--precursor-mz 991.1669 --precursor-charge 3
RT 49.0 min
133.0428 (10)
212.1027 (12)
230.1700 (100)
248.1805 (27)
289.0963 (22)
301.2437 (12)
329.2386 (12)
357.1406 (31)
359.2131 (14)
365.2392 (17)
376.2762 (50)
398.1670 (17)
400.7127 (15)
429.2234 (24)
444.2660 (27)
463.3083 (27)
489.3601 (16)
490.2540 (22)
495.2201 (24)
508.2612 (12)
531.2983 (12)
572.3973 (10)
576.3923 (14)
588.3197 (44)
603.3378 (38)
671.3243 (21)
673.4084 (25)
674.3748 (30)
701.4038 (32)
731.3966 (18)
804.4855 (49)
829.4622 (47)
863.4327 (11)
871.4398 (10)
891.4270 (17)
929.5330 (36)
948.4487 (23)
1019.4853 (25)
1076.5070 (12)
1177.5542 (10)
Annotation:
376.2762 → y1
489.3601 → y2
359.2131 → b1
490.2540 → b2
603.3378 → b3
674.3748 → b4
731.3966 → b5
891.4270 → b6
948.4487 → b7
1019.4853 → b8
1076.5070 → b9
1177.5542 → b10
929.5330 → y6-CH4SO
863.4327 → a6
289.0963 → internal AGC(cam)
133.0428 → immonium C(cam)
230.1700 → cleaved tag
Top hit: (tmt)-EMLAGC(cam)GAGTC(cam)QVIVTTPM(ox)EMLK(tmt) (confidence 0.55); or (tmt)-EMLAGC(cam)GAGTC(cam)QVIVTTPMEM(ox)LK(tmt) (confidence 0.40)
Localization is not certain.
From protein: Mitochondrial glutamate carrier 1 (Slc25a22, A0A0G2K5L2)
Protein positions: 106-128
Observed mass: 2970.479 Da

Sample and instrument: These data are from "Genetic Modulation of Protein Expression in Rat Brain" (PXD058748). Sample species: Rattus norvegicus. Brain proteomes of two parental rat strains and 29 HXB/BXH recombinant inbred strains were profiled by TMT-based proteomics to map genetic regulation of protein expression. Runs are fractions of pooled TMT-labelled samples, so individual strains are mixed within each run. Conditions of this sample: material: whole brain. Proteins were digested with trypsin. Instrument and fragmentation method: Orbitrap Fusion, HCD.